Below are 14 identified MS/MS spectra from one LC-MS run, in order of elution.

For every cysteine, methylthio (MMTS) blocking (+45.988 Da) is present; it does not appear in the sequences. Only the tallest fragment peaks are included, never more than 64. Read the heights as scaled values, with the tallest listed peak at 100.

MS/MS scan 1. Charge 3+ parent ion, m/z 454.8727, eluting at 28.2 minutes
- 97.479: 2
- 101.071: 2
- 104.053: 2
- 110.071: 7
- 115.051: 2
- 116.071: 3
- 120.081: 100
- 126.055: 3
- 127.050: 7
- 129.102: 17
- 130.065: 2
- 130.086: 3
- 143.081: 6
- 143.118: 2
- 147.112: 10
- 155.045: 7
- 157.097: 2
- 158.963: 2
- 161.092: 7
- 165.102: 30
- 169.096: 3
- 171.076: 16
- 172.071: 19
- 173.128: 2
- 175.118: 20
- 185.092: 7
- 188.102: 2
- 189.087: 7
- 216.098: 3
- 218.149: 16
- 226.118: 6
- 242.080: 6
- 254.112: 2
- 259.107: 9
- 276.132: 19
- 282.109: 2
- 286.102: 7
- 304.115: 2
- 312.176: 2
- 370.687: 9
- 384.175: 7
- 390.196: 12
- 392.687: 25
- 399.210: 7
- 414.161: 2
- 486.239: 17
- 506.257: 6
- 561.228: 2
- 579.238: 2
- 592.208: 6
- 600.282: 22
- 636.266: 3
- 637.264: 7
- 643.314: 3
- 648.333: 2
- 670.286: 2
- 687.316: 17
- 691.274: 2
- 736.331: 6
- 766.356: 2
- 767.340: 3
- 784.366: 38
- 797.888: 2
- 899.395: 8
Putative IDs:
- FQSTDPSNSSHR, probability 0.99
Backbone bonds with an ion: 9 of 11
Taxon: Saccharomyces cerevisiae
Neutral mass: 1361.596 Da
Ion assignments: y1 at 175.118, y2 at 312.176, y3 at 399.210, y4 at 486.239, y5 at 600.282, y6 at 687.316, y7 at 784.366, y7^2 at 392.687, y8 at 899.395, b2 at 276.132, b5 at 579.238, y6-NH3 at 670.286, y7-H2O at 766.356, y7-NH3 at 767.340, y7-NH3^2 at 384.175, b2-NH3 at 259.107, b5-H2O at 561.228, int. PS-CO at 157.097, int. ST-CO at 161.092, int. ST-H2O at 171.076, int. PS at 185.092, int. QS-CO at 188.102, int. ST at 189.087, int. QS at 216.098, int. STD-H2O at 286.102, int. STD at 304.115, int. DPSN at 414.161, imm Q at 101.071, imm H at 110.071, imm F at 120.081

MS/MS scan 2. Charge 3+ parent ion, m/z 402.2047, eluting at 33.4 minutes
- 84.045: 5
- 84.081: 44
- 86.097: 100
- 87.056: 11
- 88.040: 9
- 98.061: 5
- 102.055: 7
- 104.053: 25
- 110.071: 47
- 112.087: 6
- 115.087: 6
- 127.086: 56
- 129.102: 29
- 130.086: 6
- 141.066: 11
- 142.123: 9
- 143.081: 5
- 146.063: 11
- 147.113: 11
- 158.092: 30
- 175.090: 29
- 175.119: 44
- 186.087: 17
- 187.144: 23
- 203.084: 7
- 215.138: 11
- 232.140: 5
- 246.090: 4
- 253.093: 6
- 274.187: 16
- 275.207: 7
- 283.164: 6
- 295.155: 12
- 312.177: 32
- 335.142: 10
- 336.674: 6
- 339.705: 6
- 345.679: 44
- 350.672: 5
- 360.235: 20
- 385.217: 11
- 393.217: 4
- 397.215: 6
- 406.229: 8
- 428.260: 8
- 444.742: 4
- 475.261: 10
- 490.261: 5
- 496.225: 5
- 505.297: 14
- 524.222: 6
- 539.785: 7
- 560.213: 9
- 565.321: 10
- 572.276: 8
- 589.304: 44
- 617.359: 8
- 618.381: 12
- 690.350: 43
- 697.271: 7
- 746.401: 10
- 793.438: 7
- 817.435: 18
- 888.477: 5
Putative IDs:
- AMNAAENEVKK, probability 0.90
Backbone bonds with an ion: 7 of 10
Taxon: Saccharomyces cerevisiae
Neutral mass: 1203.592 Da
Ion assignments: y1 at 147.113, y2 at 275.207, y5 at 617.359, y6 at 746.401, y7 at 817.435, y8 at 888.477, y8^2 at 444.742, b2 at 203.084, y1-H2O at 129.102, y1-NH3 at 130.086, a2 at 175.090, imm E-H2O at 84.045, imm K-NH3 at 84.081, imm N at 87.056, imm E at 102.055, imm M at 104.053

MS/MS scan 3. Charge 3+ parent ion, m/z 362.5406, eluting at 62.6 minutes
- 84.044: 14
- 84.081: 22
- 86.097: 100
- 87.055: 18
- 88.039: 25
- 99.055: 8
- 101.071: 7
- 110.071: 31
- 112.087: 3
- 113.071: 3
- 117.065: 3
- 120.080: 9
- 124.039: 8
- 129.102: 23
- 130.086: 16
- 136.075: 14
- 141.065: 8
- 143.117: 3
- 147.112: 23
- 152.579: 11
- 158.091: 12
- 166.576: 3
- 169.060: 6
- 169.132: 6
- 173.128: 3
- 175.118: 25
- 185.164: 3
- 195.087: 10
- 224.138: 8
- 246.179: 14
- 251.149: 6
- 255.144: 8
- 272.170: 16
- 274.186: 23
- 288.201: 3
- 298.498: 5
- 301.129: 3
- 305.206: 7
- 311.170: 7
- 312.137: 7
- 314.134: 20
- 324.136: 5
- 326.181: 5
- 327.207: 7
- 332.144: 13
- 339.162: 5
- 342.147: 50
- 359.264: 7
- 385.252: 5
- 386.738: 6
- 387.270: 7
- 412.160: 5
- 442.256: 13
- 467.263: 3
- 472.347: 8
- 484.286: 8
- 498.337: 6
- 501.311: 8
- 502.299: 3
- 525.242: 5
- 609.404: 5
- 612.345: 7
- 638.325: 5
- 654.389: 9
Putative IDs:
- NAQYHLLVK, probability 0.99
Backbone bonds with an ion: 6 of 8
Taxon: Saccharomyces cerevisiae
Neutral mass: 1084.600 Da
Ion assignments: y1 at 147.112, y2 at 246.179, y3 at 359.264, y4 at 472.347, y5 at 609.404, y5^2 at 305.206, y6^2 at 386.738, y1-H2O at 129.102, y1-NH3 at 130.086, y7-NH3^2 at 442.256, b2-NH3 at 169.060, a1 at 87.055, a2 at 158.091, imm Q-NH3 at 84.044, imm K-NH3 at 84.081, imm L/I at 86.097, imm Q at 101.071, imm H at 110.071, imm Y at 136.075

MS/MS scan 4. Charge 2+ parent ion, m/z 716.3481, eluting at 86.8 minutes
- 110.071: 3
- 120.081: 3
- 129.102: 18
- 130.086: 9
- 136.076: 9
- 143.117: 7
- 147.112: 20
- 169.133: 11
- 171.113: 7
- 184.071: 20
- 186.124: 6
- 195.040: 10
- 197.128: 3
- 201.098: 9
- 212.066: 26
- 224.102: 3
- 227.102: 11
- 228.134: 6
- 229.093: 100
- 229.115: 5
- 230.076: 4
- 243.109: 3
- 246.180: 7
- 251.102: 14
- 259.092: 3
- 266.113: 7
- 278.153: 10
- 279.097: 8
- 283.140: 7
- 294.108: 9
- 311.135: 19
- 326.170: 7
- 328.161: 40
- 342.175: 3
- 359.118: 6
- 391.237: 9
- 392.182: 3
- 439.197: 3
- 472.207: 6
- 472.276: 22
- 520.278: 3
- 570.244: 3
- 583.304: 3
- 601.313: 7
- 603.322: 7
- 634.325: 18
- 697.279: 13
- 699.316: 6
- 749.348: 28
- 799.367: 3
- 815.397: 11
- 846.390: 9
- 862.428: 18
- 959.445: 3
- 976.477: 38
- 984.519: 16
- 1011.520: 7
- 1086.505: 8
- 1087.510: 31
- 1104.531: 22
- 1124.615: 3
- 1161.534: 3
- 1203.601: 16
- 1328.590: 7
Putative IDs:
- NNVQNIDNELMK, probability 0.99
Backbone bonds with an ion: 10 of 11
Taxon: Saccharomyces cerevisiae
Neutral mass: 1430.682 Da
Ion assignments: y1 at 147.112, y2 at 278.153, y3 at 391.237, y4 at 520.278, y5 at 634.325, y6 at 749.348, y7 at 862.428, y8 at 976.477, y9 at 1104.531, y10 at 1203.601, b2 at 229.093, b3 at 328.161, y1-H2O at 129.102, y1-NH3 at 130.086, y8-NH3 at 959.445, y9-NH3 at 1087.510, b2-NH3 at 212.066, b3-NH3 at 311.135, b4-NH3 at 439.197, a2 at 201.098, int. VQ at 228.134, int. DN at 230.076, int. QN at 243.109, int. NVQ at 342.175, int. DNE at 359.118

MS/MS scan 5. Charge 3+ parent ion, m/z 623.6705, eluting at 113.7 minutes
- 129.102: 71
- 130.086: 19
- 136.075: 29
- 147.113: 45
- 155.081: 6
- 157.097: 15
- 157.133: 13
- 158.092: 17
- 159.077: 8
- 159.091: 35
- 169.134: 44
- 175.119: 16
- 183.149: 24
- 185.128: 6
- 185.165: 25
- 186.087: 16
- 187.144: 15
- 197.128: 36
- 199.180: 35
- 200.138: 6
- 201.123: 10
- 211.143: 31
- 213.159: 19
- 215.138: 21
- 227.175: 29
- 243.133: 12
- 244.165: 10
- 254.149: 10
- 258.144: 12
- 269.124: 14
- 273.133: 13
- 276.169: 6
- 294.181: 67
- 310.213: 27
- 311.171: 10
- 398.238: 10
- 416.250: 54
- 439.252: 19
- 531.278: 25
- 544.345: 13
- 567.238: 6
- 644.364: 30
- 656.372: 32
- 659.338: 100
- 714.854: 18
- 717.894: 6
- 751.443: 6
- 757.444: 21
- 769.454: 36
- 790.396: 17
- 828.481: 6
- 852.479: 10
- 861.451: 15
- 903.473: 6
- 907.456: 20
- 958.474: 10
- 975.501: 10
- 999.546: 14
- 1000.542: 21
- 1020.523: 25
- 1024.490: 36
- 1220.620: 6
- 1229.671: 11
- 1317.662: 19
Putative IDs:
- LPVLEPPEQDKTIDFK, probability 0.90
Backbone bonds with an ion: 7 of 15
Taxon: Saccharomyces cerevisiae
Neutral mass: 1867.990 Da
Ion assignments: y1 at 147.113, y2 at 294.181, y6 at 751.443, y10 at 1220.620, y11 at 1317.662, y11^2 at 659.338, b2 at 211.143, b3 at 310.213, y1-H2O at 129.102, y1-NH3 at 130.086, y2-H2O at 276.169, y12-H2O^2 at 714.854, a2 at 183.149, int. PVLE at 439.252, int. PPEQD at 567.238

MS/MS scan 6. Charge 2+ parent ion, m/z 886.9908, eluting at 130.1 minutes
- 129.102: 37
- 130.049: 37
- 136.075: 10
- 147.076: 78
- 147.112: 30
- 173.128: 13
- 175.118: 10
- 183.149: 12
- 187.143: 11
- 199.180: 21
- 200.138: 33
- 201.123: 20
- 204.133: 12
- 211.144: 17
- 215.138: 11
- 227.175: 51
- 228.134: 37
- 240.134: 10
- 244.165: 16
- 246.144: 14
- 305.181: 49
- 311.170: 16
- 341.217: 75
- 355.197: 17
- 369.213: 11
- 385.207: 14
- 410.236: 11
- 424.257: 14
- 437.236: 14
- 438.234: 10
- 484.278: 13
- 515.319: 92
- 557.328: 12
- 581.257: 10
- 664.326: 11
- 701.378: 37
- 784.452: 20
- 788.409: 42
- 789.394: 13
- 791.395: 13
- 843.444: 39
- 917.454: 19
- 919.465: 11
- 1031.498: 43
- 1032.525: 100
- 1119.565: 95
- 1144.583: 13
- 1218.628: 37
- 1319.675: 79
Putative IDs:
- ILNITVSPASIYEQPK, probability 0.99
Backbone bonds with an ion: 9 of 15
Taxon: Saccharomyces cerevisiae
Neutral mass: 1771.967 Da
Ion assignments: y1 at 147.112, y2 at 244.165, y5 at 664.326, y9 at 1032.525, y10 at 1119.565, y11 at 1218.628, y12 at 1319.675, b2 at 227.175, b3 at 341.217, y1-H2O at 129.102, y3-NH3 at 355.197, a2 at 199.180, int. PASI at 369.213, int. TVSP at 385.207, imm Y at 136.075

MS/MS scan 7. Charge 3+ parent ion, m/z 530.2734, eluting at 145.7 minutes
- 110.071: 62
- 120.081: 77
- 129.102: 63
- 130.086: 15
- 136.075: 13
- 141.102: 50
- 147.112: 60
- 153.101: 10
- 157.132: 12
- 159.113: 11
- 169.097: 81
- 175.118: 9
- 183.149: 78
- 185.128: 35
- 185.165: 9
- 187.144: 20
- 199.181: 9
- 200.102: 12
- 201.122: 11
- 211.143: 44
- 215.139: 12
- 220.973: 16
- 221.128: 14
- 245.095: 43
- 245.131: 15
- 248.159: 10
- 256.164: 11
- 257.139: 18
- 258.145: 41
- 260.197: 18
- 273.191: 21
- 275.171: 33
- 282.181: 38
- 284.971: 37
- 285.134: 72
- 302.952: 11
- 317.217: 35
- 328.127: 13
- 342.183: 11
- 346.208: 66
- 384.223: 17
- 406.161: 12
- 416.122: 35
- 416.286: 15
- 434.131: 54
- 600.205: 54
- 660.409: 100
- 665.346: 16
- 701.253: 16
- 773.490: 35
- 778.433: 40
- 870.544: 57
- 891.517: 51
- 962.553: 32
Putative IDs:
- HFCPSTPIMLVGLK, probability 0.99
Backbone bonds with an ion: 9 of 13
Taxon: Saccharomyces cerevisiae
Neutral mass: 1587.798 Da
Ion assignments: y1 at 147.112, y2 at 260.197, y3 at 317.217, y3^2 at 159.113, y4 at 416.286, y6 at 660.409, y7 at 773.490, y8 at 870.544, b2 at 285.134, b3 at 434.131, y1-H2O at 129.102, y1-NH3 at 130.086, b3-H2O at 416.122, b5-H2O at 600.205, b6-H2O at 701.253, a2 at 257.139, int. PI-CO at 183.149, int. PI at 211.143, int. IM at 245.131, int. PIM at 342.183, imm H at 110.071, imm F at 120.081

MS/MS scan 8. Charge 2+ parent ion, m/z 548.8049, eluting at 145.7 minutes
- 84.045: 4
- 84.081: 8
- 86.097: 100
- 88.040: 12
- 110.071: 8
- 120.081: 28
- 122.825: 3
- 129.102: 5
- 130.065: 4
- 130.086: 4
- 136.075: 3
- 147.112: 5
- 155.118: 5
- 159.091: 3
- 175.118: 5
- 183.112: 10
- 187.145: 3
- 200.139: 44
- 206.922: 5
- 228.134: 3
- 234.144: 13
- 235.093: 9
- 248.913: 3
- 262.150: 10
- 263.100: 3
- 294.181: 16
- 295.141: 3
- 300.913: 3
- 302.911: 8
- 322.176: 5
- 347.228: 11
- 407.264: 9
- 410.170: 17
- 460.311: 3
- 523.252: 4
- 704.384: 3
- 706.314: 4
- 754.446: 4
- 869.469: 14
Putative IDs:
- NLDFFIISK, probability 0.99
Backbone bonds with an ion: 6 of 8
Taxon: Saccharomyces cerevisiae
Neutral mass: 1095.595 Da
Ion assignments: y1 at 147.112, y2 at 234.144, y3 at 347.228, y4 at 460.311, y6 at 754.446, y7 at 869.469, b2 at 228.134, y1-H2O at 129.102, y1-NH3 at 130.086, a2 at 200.139, int. DF at 263.100, int. FF at 295.141, int. DFF at 410.170, int. LDFF at 523.252, imm K-NH3 at 84.081, imm L/I at 86.097, imm D at 88.040, imm F at 120.081

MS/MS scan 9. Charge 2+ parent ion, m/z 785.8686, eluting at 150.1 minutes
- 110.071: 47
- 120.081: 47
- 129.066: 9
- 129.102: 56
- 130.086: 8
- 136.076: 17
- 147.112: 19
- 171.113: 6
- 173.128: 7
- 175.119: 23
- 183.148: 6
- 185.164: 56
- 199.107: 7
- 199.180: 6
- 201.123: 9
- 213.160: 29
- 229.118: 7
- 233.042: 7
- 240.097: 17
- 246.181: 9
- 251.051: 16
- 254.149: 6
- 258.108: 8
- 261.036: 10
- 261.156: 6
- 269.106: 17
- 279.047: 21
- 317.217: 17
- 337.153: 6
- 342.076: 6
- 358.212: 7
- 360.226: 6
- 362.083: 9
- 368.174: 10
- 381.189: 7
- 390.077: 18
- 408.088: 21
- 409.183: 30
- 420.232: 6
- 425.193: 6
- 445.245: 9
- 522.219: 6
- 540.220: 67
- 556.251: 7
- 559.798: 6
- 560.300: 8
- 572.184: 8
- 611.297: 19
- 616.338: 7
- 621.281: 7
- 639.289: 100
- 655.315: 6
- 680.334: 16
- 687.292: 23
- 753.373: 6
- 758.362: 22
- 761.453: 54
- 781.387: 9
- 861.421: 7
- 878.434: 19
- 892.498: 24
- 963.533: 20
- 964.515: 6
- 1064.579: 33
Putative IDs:
- ECEVTAMPTFVLGK, probability 0.99
Backbone bonds with an ion: 8 of 13
Taxon: Saccharomyces cerevisiae
Neutral mass: 1569.723 Da
Ion assignments: y1 at 147.112, y3 at 317.217, y7 at 761.453, y8 at 892.498, y9 at 963.533, y10 at 1064.579, b2 at 279.047, b3 at 408.088, y1-H2O at 129.102, y1-NH3 at 130.086, b2-H2O at 261.036, b3-H2O at 390.077, a2 at 251.051, int. FVL at 360.226, int. PTFV at 445.245, imm F at 120.081

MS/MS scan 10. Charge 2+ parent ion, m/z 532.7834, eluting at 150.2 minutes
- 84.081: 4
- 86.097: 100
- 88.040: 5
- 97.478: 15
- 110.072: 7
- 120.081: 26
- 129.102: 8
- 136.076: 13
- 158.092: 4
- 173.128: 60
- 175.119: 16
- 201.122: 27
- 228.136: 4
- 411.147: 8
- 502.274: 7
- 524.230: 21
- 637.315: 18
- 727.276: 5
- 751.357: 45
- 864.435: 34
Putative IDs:
- SIINLLSCR, probability 0.99
Backbone bonds with an ion: 6 of 8
Taxon: Saccharomyces cerevisiae
Neutral mass: 1063.552 Da
Ion assignments: y1 at 175.119, y3 at 411.147, y4 at 524.230, y5 at 637.315, y6 at 751.357, y7 at 864.435, b2 at 201.122, y1-NH3 at 158.092, a2 at 173.128, int. IN at 228.136, imm L/I at 86.097

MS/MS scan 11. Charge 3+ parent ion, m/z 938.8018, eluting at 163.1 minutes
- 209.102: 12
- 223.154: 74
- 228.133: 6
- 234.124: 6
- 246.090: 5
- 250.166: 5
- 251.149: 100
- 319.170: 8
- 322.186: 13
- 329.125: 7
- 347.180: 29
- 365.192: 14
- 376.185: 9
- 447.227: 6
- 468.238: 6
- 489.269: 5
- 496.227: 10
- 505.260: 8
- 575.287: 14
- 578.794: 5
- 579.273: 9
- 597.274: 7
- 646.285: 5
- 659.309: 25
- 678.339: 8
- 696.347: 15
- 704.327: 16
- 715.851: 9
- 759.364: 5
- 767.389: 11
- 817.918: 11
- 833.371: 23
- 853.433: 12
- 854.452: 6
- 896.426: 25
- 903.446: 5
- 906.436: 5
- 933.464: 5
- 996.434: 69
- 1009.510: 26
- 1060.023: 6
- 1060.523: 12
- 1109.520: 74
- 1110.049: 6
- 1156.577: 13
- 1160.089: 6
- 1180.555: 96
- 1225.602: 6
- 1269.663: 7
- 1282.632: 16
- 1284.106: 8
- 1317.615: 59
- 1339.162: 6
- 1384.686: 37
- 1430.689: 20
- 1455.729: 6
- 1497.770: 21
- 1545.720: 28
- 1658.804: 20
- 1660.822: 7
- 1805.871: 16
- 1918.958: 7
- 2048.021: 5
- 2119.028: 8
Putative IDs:
- HLNMTVAELFLDIHAIYEEQQGSR, probability 0.99
Backbone bonds with an ion: 21 of 23
Neutral mass: 2813.384 Da
Ion assignments: y3 at 319.170, y4 at 447.227, y5 at 575.287, y6 at 704.327, y7 at 833.371, y8 at 996.434, y9 at 1109.520, y10 at 1180.555, y11 at 1317.615, y11^2 at 659.309, y12 at 1430.689, y12^2 at 715.851, y13 at 1545.720, y14 at 1658.804, y15 at 1805.871, y15^2 at 903.446, y16 at 1918.958, y18 at 2119.028, y18^2 at 1060.023, y20^2 at 1160.089, y21^2 at 1225.602, y22^2 at 1282.632, y23^2 at 1339.162, b2 at 251.149, b3 at 365.192, b4 at 496.227, b5 at 597.274, b6 at 696.347, b7 at 767.389, b8 at 896.426, b9 at 1009.510, b9^2 at 505.260, b10 at 1156.577, b10^2 at 578.794, b11 at 1269.663, b12 at 1384.686, b13 at 1497.770, b14^2 at 817.918, b15^2 at 853.433, b3-H2O at 347.180, b5-H2O at 579.273, b6-H2O at 678.339, a2 at 223.154, a4 at 468.238, int. HA at 209.102, int. LN at 228.133, int. NM at 246.090, int. IHA at 322.186, int. FLD at 376.185, int. LFLD at 489.269, y18^2 isotope at 1060.523

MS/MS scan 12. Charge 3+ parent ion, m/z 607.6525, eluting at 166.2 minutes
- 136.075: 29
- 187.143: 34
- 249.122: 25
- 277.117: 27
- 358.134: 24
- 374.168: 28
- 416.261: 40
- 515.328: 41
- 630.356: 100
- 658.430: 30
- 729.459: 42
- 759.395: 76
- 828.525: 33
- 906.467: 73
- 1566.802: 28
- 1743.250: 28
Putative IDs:
- IDPFESLLFEDVLQR, probability 0.90
Backbone bonds with an ion: 5 of 14
Taxon: Saccharomyces cerevisiae
Neutral mass: 1819.936 Da
Ion assignments: y3 at 416.261, y4 at 515.328, y5 at 630.356, y6 at 759.395, y7 at 906.467, int. FE-CO at 249.122, int. FE at 277.117, int. PFE at 374.168

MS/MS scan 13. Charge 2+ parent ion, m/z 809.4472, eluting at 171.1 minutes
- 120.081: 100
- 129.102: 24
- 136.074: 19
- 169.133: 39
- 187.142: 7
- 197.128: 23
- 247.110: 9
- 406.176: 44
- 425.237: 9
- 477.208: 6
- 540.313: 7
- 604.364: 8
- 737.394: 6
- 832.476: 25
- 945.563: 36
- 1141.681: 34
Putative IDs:
- [-17.0265]-QFFAPVIDITTLAAK, probability 0.90
Backbone bonds with an ion: 5 of 14
Taxon: Saccharomyces cerevisiae
Neutral mass: 1616.880 Da
Ion assignments: y6 at 604.364, y8 at 832.476, y9 at 945.563, y11 at 1141.681, b3 at 406.176, b4 at 477.208, y1-H2O at 129.102, int. PV-CO at 169.133, int. PV at 197.128, int. PVID at 425.237, imm F at 120.081

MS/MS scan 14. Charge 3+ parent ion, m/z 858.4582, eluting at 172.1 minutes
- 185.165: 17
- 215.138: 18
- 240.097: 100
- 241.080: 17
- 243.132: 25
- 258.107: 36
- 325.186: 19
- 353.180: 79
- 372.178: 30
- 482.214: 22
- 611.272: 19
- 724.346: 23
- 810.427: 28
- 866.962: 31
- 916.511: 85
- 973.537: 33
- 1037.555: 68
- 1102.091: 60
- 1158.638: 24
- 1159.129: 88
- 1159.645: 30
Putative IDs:
- EQLEEIVLTLQNTLESFAPSRR, probability 0.90
Backbone bonds with an ion: 6 of 21
Taxon: Saccharomyces cerevisiae
Neutral mass: 2572.353 Da
Ion assignments: y14^2 at 810.427, y15^2 at 866.962, y16^2 at 916.511, y18^2 at 1037.555, y19^2 at 1102.091, y20^2 at 1158.638, b2 at 258.107, b2-H2O at 240.097, b2-NH3 at 241.080, b3-H2O at 353.180, b5-H2O at 611.272, b6-H2O at 724.346, int. LT at 215.138, int. LE at 243.132, int. LEE at 372.178

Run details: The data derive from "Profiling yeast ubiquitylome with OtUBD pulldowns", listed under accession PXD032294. Sampled organism(s): Saccharomyces cerevisiae. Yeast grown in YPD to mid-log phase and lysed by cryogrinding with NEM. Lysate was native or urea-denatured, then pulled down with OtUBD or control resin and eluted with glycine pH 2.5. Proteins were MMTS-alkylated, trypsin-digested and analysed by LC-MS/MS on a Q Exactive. Experimental condition: material: whole cell lysate, affinity pulldown eluate; medium: YPD; time: mid-exponential phase. The proteins were cleaved with trypsin. Note that the instrument was Q Exactive.